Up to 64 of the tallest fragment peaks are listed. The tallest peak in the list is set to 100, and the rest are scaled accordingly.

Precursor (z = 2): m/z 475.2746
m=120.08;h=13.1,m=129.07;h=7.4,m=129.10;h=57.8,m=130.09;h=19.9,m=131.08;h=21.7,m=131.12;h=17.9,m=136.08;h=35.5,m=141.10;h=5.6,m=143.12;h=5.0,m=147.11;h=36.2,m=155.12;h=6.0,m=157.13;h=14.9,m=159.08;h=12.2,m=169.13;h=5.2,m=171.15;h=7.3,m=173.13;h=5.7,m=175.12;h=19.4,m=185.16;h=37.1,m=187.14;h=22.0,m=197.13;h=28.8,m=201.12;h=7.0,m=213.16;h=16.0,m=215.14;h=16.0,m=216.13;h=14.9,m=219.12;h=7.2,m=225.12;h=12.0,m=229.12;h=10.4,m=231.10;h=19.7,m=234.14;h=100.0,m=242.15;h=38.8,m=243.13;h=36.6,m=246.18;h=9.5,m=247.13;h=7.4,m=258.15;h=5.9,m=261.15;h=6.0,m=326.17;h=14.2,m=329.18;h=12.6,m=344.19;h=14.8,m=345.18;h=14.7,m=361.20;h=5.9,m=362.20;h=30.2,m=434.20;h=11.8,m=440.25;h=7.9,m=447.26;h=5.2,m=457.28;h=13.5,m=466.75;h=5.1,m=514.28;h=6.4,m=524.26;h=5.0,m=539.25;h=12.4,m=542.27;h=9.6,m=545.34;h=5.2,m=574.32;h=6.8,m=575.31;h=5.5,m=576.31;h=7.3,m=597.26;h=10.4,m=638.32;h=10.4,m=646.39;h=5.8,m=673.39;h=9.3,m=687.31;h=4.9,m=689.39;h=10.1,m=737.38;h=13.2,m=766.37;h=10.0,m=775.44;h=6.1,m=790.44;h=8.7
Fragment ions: 147.11 -> y1 +K, 234.14 -> y2 +S, 539.25 -> y5 +SAM(ox), 638.32 -> y6 +V, 737.38 -> y7 +V, 213.16 -> b2 +LV, 129.10 -> y1-H2O, 130.09 -> y1-NH3, 216.13 -> y2-H2O, 574.32 -> y6-CH4SO, 673.39 -> y7-CH4SO, 185.16 -> a2, 258.15 -> int. VSA
Likeliest peptide: LVVVSAM(ox)SK, 98%
Modifications: oxidation on M7
Calculated monoisotopic mass: 948.5314 Da
Precursor error: +3.4 ppm
Bond coverage: 5 of 8
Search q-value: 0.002
Observed mass: 948.535 Da
Order taken from the database: L1-V2, S5-M7

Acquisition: Species sampled: Arabidopsis thaliana. The peptides result from digestion with trypsin. The spectra come from Orbitrap Exploris 480, and fragmentation was by HCD.